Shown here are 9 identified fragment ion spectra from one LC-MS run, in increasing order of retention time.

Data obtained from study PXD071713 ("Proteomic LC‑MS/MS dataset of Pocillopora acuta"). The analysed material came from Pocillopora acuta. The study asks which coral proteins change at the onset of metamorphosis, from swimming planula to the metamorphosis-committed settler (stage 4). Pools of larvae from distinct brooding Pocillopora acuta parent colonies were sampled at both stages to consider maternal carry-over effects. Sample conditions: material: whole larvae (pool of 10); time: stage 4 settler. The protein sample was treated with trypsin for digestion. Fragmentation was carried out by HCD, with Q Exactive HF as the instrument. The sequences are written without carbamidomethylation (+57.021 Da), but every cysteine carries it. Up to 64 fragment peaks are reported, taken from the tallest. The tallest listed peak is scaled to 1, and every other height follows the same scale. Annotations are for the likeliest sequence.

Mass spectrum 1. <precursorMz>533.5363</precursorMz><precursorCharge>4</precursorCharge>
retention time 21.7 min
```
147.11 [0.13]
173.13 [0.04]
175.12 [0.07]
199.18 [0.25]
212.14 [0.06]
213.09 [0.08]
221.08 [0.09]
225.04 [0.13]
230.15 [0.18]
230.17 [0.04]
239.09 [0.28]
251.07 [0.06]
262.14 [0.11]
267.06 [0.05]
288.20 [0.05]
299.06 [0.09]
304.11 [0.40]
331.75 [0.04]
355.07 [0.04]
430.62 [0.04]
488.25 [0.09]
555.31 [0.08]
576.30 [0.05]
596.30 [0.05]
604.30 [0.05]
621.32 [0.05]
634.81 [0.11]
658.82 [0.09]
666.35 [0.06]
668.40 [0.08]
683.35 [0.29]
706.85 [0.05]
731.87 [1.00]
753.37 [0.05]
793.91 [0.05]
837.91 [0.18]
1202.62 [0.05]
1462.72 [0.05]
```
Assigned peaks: 147.11 is y1, 262.14 is y2, 666.35 is y5, 634.81 is y10++, 683.35 is y11++, 1462.72 is y12, 731.87 is y12++, 488.25 is y12+++, 837.91 is y14++, 668.40 is b6, 199.18 is a2, 212.14 is internal-TK-H2O, 213.09 is internal-PD, 230.15 is internal-TK
Match: LLTKPDPPGYRPEKFEDK picked at isotope +1 - 90%

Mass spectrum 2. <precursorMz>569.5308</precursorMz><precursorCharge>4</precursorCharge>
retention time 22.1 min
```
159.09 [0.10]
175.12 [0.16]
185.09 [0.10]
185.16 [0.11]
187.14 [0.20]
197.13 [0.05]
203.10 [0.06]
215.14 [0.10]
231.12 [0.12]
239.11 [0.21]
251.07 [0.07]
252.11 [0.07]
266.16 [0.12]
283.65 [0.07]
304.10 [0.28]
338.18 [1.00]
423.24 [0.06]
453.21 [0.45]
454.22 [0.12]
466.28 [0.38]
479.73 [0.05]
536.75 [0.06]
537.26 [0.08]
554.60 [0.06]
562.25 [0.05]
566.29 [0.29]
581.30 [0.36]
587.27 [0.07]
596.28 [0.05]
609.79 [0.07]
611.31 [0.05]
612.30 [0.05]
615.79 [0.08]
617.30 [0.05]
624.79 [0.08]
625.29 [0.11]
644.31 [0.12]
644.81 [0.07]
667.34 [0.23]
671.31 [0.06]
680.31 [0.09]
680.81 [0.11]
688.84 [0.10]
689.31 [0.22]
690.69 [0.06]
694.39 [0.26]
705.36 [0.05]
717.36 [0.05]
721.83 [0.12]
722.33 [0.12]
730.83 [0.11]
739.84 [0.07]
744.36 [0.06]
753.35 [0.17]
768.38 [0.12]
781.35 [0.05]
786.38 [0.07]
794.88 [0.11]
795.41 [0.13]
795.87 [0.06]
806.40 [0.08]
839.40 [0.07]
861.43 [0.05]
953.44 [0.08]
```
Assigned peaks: 175.12 is y1, 338.18 is y2, 453.21 is y3, 566.29 is y4, 283.65 is y4++, 667.34 is y5, 768.38 is y6, 266.16 is b2, 609.79 is b10++, 688.84 is b12++, 753.35 is b13++, 644.81 is y11-H2O++, 680.31 is b12-NH3++, 744.36 is b13-H2O++, 794.88 is b14-H2O++, 423.24 is internal-HTLA, 159.09 is imm(W)
Match: KHTLAWTEHNTGETTLDYR picked at isotope +2 - 99%

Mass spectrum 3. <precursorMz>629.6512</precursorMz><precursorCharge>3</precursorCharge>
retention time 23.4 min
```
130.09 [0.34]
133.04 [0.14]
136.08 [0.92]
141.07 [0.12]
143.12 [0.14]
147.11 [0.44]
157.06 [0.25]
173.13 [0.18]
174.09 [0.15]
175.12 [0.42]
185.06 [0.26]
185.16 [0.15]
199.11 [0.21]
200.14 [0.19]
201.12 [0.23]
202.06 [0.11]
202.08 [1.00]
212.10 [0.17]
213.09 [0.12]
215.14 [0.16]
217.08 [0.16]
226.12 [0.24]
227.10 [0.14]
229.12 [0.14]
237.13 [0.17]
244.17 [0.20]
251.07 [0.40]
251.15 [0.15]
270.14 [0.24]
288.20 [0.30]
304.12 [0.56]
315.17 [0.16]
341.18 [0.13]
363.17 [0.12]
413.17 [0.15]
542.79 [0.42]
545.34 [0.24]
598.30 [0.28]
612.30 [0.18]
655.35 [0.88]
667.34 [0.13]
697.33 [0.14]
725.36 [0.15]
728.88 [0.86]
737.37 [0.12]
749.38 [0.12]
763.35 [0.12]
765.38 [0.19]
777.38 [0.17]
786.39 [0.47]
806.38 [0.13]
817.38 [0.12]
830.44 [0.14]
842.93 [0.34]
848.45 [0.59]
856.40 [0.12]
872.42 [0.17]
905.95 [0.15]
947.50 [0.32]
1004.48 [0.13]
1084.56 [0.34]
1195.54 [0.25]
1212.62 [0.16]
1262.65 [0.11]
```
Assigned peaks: 175.12 is y1, 288.20 is y2, 545.34 is y4, 848.45 is y7, 542.79 is y9++, 1212.62 is y10, 655.35 is y11++, 728.88 is y12++, 786.39 is y13++, 842.93 is y14++, 202.08 is b2, 315.17 is b3, 830.44 is y7-H2O, 185.06 is b2-NH3, 413.17 is b4-NH3, 174.09 is a2, 201.12 is internal-LD-CO, 217.08 is internal-TD, 226.12 is internal-PQ, 229.12 is internal-LD, 237.13 is internal-HV, 363.17 is internal-PQH
Match: SNLDFPQHVSTDKEIR picked at isotope +1 - 99%

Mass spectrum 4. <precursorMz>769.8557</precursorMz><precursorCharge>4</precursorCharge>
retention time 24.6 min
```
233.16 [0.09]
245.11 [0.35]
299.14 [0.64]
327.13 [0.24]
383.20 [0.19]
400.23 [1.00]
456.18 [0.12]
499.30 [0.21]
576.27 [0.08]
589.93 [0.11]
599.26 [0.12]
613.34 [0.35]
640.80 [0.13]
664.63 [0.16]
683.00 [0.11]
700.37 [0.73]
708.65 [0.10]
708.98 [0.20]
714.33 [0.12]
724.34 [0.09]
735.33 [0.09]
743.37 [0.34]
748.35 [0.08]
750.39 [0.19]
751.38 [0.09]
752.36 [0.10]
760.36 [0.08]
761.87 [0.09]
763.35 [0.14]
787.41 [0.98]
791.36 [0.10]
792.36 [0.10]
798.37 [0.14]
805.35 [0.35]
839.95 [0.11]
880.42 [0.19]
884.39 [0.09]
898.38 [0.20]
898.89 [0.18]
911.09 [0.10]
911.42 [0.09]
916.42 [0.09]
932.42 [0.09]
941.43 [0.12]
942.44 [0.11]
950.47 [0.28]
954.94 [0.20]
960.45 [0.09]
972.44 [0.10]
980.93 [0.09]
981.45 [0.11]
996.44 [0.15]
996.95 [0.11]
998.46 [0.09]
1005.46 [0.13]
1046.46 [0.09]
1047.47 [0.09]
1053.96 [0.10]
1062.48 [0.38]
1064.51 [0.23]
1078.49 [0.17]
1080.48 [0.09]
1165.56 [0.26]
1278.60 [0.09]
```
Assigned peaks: 400.23 is y3, 499.30 is y4, 613.34 is y5, 700.37 is y6, 787.41 is y7, 950.47 is y8, 1064.51 is y9, 1165.56 is y10, 998.46 is y16++, 916.42 is y22+++, 327.13 is b2, 456.18 is b3, 941.43 is b7, 1078.49 is b8, 805.35 is b12++, 898.38 is b13++, 599.26 is b13+++, 954.94 is b14++, 1005.46 is b15++, 1062.48 is b16++, 708.65 is b16+++, 383.20 is y3-NH3, 1047.47 is y9-NH3, 996.44 is b15-H2O++, 996.95 is b15-NH3++, 1053.96 is b16-NH3++, 299.14 is a2, 708.98 is b16+++ 13C
Match: YYELDKEHPHCHWLTNYSSNVPQR picked at isotope +3 - 99%

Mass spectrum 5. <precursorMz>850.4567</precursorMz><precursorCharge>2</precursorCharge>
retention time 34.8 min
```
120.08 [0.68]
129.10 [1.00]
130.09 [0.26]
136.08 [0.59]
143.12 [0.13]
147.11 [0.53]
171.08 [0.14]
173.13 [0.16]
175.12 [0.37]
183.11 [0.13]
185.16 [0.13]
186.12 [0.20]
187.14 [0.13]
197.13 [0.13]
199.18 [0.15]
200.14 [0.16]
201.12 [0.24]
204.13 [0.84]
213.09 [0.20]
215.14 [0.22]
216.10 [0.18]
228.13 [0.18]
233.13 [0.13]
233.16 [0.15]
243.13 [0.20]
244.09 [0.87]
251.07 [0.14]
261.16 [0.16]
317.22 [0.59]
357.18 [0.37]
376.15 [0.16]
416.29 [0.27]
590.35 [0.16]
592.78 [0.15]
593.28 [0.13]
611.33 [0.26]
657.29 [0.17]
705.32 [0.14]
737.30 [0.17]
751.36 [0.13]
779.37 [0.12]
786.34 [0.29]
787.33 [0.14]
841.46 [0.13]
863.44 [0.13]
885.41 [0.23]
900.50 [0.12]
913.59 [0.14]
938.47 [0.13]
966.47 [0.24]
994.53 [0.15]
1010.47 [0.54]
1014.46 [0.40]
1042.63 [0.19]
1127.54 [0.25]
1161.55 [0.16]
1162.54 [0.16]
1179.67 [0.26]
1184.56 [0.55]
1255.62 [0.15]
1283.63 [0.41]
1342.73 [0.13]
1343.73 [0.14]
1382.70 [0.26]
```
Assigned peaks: 147.11 is y1, 204.13 is y2, 317.22 is y3, 416.29 is y4, 1179.67 is y11, 590.35 is y11++, 1342.73 is y12, 244.09 is b2, 357.18 is b3, 657.29 is b5, 786.34 is b6, 885.41 is b7, 1014.46 is b8, 1127.54 is b9, 1184.56 is b10, 592.78 is b10++, 1283.63 is b11, 1382.70 is b12, 129.10 is y1-H2O, 130.09 is y1-NH3, 186.12 is y2-H2O, 216.10 is a2, 215.14 is internal-EL-CO, 243.13 is internal-EL, 136.08 is imm(Y), 1343.73 is y12 13C
Match: DQIYHEVELGVVIGK picked at isotope +1 - 99%

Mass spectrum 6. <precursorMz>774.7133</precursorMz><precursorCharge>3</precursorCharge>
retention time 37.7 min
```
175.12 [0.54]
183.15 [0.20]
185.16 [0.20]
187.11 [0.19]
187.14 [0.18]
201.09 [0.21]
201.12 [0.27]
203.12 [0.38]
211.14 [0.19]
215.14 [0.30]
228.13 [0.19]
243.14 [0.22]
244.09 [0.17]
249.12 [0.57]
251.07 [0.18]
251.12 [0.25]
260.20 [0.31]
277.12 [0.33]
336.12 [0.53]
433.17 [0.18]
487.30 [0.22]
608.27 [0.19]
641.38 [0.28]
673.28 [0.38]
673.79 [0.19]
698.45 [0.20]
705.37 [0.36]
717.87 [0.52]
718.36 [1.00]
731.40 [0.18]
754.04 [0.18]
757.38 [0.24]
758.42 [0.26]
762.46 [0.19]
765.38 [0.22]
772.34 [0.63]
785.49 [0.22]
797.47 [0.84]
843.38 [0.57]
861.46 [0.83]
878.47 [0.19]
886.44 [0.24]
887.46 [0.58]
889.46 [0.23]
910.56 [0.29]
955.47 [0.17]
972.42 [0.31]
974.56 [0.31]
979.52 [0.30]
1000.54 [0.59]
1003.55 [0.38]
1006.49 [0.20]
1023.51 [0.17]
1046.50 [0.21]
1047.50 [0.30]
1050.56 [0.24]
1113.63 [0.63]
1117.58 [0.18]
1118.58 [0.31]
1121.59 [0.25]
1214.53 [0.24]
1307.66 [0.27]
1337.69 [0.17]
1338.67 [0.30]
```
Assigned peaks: 175.12 is y1, 487.30 is y5, 705.37 is y7, 861.46 is y9, 673.28 is b5, 772.34 is b6, 843.38 is b7, 972.42 is b8, 1214.53 is b10, 797.47 is y9-CH4SO, 765.38 is y15-H2O++, 228.13 is internal-GVA
Match: HVECFVAEQNMIGVAM(ox)GLAAR picked at isotope +3 - 98%

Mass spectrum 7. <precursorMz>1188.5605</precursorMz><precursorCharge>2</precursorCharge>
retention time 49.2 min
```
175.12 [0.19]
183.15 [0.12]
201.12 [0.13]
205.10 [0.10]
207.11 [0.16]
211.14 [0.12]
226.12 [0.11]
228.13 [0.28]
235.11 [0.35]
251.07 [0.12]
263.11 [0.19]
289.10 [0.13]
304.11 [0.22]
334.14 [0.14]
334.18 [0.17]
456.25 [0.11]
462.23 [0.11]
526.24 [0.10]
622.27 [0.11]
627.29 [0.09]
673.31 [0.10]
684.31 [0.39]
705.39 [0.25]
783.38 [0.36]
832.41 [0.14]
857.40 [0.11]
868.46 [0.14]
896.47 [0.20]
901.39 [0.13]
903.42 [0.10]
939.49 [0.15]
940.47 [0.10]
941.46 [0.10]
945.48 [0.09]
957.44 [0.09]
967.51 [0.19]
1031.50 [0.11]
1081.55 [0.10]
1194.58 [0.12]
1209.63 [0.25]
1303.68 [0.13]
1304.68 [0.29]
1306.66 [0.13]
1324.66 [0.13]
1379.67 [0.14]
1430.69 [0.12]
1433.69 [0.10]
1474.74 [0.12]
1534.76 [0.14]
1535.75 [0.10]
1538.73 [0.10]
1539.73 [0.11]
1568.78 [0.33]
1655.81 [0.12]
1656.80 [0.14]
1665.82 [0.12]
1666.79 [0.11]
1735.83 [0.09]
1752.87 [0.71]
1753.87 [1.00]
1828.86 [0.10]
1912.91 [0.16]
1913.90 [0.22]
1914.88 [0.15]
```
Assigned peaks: 175.12 is y1, 526.24 is y4, 627.29 is y5, 684.31 is y6, 783.38 is y7, 896.47 is y8, 967.51 is y9, 1209.63 is y11, 1324.66 is y12, 1568.78 is y14, 1655.81 is y15, 1752.87 is y16, 1912.91 is y17, 235.11 is b2, 334.18 is b3, 462.23 is b4, 622.27 is b5, 903.42 is b8, 1306.66 is y12-H2O, 1735.83 is y16-NH3, 207.11 is a2, 1656.80 is y15 13C, 1753.87 is y16 13C
Match: AYVQCPSPFDELAIVGTMYGR picked at isotope +2 - 99%

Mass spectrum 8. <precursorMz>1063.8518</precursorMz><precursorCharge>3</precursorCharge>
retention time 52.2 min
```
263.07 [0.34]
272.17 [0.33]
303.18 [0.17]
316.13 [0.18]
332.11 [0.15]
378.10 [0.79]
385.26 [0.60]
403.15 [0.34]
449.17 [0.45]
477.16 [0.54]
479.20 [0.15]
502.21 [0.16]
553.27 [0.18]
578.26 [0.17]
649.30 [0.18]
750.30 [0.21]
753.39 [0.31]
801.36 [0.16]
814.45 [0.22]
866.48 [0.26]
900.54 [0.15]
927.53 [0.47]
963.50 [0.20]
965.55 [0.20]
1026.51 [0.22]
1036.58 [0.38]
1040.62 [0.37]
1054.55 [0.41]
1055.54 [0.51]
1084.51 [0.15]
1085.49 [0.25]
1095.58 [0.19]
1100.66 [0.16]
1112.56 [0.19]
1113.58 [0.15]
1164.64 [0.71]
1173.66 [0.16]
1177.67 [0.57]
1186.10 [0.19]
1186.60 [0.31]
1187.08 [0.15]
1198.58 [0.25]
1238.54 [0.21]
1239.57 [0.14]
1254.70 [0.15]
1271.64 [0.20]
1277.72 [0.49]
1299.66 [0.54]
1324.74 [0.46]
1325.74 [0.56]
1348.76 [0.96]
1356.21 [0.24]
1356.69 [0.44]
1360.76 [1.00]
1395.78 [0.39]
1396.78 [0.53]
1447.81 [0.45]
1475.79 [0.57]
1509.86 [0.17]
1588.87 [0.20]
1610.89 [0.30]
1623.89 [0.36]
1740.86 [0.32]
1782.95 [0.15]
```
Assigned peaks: 303.18 is y3, 900.54 is y9, 1100.66 is y11, 1360.76 is y13, 1475.79 is y14, 1588.87 is y15, 1782.95 is y17, 1055.54 is y20++, 1112.56 is y21++, 1186.10 is y22++, 1299.66 is y25++, 1356.21 is y26++, 263.07 is b2, 378.10 is b3, 477.16 is b4, 449.17 is a4, 1186.60 is y22++ 13C
Match: M(ox)DDVLGGLFNPDDGHIDPYSLTQALAIGAR picked at isotope +2 - 90%

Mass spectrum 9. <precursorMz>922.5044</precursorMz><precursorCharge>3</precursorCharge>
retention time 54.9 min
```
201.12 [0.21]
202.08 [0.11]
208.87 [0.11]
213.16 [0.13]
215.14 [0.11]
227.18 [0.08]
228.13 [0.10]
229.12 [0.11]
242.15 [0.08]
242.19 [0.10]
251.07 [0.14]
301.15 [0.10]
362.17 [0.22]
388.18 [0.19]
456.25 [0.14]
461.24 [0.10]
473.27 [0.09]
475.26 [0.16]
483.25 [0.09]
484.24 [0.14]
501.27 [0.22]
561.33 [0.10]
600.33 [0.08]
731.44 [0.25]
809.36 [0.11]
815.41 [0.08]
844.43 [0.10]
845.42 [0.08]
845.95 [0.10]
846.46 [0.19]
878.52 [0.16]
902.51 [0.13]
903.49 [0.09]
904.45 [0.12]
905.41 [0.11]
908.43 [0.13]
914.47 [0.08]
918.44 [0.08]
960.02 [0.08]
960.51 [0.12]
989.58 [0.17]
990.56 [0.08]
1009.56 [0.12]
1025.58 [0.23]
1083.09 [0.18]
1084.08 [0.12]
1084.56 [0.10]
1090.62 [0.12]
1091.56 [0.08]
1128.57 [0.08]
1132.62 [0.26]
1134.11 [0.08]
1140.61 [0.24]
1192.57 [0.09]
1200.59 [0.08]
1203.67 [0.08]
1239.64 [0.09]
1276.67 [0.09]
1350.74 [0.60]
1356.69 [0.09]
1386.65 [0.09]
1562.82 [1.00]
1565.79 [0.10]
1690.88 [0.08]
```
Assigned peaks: 561.33 is y5, 731.44 is y7, 878.52 is y8, 1025.58 is y9, 1140.61 is y10, 1350.74 is y12, 1562.82 is y14, 1690.88 is y15, 845.95 is y15++, 902.51 is y16++, 960.02 is y17++, 1009.56 is y18++, 1083.09 is y19++, 1132.62 is y20++, 201.12 is b2, 501.27 is b5, 600.33 is b6, 846.46 is b8, 473.27 is y4-NH3, 483.25 is b5-H2O, 484.24 is b5-NH3, 202.08 is internal-SN, 215.14 is internal-TI, 229.12 is internal-DL, 242.15 is internal-GIA, 242.19 is internal-LK, 301.15 is internal-SNV, 362.17 is internal-FVD, 388.18 is internal-SSNV, 461.24 is internal-VFVD, 475.26 is internal-FVDL, 960.51 is y17++ 13C
Match: LSSNVVFVDLKPDPIDFFGIATITR picked at isotope +1 - 99%